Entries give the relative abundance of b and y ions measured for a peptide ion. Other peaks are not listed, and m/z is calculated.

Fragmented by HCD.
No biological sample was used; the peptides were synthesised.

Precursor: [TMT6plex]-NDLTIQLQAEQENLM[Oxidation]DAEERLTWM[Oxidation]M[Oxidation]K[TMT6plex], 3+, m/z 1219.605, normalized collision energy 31
344.2131 18 b1+
376.2757 19 y1+
459.2401 88 b2+
523.3112 7 y2+
572.3242 42 b3+
613.8330 17 y7++
673.3718 60 b4+
678.3543 29 y8++
778.3942 100 y10++
786.4559 61 b5+
835.9076 6 y11++
856.4258 8 y4+
909.4253 6 y12++
914.5145 75 b6+
957.4735 6 y5+
1022.9888 13 y14++
1027.5985 44 b7+
1151.5394 12 y16++
1226.6942 35 b9+
1315.6085 17 y19++
1355.7368 33 b10+
1372.1505 37 y20++
1401.1948 7 b22++
1436.1798 13 y21++
1483.7954 9 b11+
1543.2457 9 y23++
1599.7877 9 y24++
1612.8380 20 b12+

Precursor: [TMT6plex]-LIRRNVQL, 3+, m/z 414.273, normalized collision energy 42
132.1019 67 y1+
306.7234 27 b3++
343.2543 100 b1+
384.7739 30 b4++
393.2407 7 y6++
441.7954 13 b5++
449.7827 10 y7++
456.3383 53 b2+
491.3296 70 b6++
612.4395 13 b3+

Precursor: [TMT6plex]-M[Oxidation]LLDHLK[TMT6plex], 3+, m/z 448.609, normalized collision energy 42
313.7130 17 y3++
371.2265 3 y4++
376.2757 100 y1+
377.2056 18 b1+
427.7685 1 y5++
484.3105 1 y6++
489.3598 64 y2+
490.2897 10 b2+
603.3737 2 b3+
626.4187 5 y3+
718.4007 5 b4+
741.4457 2 y4+

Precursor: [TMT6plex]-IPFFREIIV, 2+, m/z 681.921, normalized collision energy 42
118.0863 2 y1+
231.1703 23 y2+
343.2543 93 b1+
344.2544 8 y3+
440.3070 4 b2+
445.7761 17 b5++
510.2974 18 b6++
510.7975 7 y8++
566.8395 7 b7++
587.3754 37 b3+
629.3981 6 y5+
734.4438 12 b4+
776.4665 7 y6+
923.5349 7 y7+
1020.5877 100 y8+

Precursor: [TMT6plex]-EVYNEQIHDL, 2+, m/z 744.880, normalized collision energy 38
247.1288 3 y2+
359.2128 33 b1+
384.1878 73 y3+
458.2812 59 b2+
497.2718 4 y4+
621.3445 46 b3+
621.8195 5 b8++
679.3329 10 b9++
735.3875 55 b4+
864.4301 71 b5+
992.4886 100 b6+
1105.5728 24 b7+
1130.5476 1 y9+

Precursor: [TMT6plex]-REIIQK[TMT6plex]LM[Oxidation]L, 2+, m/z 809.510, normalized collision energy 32
279.1373 3 y2+
386.2713 32 b1+
515.3139 14 b2+
613.9029 54 b6++
628.3979 10 b3+
670.4449 100 b7++
741.4821 19 b4+
743.9626 61 b8++
749.4792 14 y4+
869.5406 13 b5+
877.5378 7 y5+
1103.7059 5 y7+
1232.7485 9 y8+

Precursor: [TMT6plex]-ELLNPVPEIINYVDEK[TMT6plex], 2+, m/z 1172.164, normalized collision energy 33
359.2128 41 b1+
376.2757 24 y1+
472.2969 54 b2+
505.3183 53 y2+
585.3809 63 b3+
620.3453 18 y3+
699.4238 100 b4+
719.4137 9 y4+
724.8953 5 y10++
796.4766 15 b5+
822.9559 1 y12++
882.4770 6 y5+
895.5450 45 b6+
996.5200 9 y6+
1109.6040 6 y7+
1121.6404 3 b8+
1222.6881 3 y8+
1234.7245 2 b9+
1347.8085 2 b10+
1448.7834 25 y10+
1644.9047 6 y12+
1758.9475 1 y13+

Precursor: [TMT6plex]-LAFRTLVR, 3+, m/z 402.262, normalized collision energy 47
175.1190 100 y1+
274.1874 22 y2+
322.7137 1 y5++
343.2543 84 b1+
359.2341 21 b4++
387.2714 17 y3+
409.7579 4 b5++
414.2914 59 b2+
431.7665 4 y7++
488.3191 19 y4+
561.3598 11 b3+